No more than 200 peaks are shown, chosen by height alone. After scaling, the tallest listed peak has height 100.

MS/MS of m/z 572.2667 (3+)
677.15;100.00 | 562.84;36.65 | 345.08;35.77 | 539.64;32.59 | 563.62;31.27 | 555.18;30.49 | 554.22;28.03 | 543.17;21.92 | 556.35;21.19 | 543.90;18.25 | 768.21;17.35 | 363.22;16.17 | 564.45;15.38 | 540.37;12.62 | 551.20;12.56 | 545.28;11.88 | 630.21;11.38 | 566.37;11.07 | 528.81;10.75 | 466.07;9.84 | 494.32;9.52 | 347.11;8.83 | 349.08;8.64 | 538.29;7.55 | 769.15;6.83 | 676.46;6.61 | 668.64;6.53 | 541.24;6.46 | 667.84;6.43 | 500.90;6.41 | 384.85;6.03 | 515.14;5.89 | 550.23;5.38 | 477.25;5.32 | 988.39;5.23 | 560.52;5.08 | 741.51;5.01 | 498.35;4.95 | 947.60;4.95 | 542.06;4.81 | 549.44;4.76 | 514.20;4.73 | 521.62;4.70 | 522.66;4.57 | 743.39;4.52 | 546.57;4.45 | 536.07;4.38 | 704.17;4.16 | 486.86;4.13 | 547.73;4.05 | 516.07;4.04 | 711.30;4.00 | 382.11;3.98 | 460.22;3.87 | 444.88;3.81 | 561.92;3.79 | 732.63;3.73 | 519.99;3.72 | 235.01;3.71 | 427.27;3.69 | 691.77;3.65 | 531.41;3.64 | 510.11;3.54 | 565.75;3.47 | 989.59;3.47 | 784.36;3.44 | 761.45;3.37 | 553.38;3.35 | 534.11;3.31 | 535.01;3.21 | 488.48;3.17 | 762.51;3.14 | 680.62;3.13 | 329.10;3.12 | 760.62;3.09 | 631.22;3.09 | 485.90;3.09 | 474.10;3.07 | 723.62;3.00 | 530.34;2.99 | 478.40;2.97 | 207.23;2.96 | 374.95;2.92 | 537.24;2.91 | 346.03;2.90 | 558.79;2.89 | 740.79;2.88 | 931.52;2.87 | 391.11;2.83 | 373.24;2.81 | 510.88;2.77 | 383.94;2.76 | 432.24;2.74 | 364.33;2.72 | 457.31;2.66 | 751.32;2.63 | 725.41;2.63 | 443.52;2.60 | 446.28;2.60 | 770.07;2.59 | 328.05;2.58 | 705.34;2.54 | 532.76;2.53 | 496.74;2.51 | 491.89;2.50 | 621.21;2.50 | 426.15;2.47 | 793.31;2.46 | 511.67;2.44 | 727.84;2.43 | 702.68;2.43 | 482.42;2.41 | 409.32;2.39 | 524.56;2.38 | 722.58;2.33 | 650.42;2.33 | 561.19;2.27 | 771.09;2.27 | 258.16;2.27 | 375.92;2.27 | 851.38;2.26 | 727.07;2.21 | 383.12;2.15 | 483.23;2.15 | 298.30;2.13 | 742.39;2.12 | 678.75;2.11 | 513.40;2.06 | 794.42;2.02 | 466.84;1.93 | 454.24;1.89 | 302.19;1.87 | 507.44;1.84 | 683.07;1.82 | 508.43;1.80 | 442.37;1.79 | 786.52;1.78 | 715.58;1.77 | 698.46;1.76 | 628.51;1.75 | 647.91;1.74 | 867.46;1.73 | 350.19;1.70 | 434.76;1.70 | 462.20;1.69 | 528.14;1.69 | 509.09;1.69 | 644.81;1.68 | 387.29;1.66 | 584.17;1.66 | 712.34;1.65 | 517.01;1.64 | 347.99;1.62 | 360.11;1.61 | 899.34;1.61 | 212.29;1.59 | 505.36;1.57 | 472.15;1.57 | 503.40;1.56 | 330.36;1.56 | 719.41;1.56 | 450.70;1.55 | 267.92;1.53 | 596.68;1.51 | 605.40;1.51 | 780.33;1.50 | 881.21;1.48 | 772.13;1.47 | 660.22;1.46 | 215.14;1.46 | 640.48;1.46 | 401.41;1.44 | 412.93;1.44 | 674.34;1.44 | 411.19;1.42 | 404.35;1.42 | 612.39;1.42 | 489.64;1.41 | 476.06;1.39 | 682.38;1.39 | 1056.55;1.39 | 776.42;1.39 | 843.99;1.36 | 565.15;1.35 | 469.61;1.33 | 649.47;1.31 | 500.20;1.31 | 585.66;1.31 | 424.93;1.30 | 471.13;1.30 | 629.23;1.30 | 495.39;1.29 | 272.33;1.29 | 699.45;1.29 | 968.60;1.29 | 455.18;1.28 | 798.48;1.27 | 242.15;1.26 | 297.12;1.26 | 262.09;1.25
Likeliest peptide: SFQPLGPGYGM(+15.99)SQSSR, confident
Modifications: oxidation on M11
Calculated monoisotopic mass: 1713.7781 Da
Precursor mass error: +0.1 ppm
Share of listed intensity explained: 36%
Bonds covered: 9 of 15
Fragment ions:
m/z 235.01: b2
m/z 345.08: b3-H2O
m/z 349.08: y3
m/z 350.19: y3 M+1
m/z 363.22: b3
m/z 364.33: b3 M+1
m/z 466.07: y8^2
m/z 477.25: y4
m/z 543.17: y10^2
m/z 545.28: a5
m/z 555.18: b5-H2O
m/z 562.84: y11-H2O^2
m/z 566.37: precursor-H2O^3
m/z 630.21: b6
m/z 631.22: b6 M+1
m/z 677.15: y13^2
m/z 711.30: y6
m/z 712.34: y6 M+1
m/z 768.21: y7
m/z 769.15: y7 M+1
m/z 784.36: b8
m/z 988.39: y9
m/z 989.59: y9 M+1

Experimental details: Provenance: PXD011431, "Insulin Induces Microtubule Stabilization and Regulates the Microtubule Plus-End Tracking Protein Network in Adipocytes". The study's record names Rattus norvegicus and Mus musculus. The study asks how insulin regulates microtubules and the plus-end tracking protein network, centred on CLASP2 and G2L1, in 3T3-L1 adipocytes. Targeted phosphoproteomics of immunoprecipitated proteins in insulin-treated versus untreated cells, and G2L1 interactome studies, were done by gel-based LC-MS. Low-resolution MS/MS; allow 0.5 m/z on fragment masses.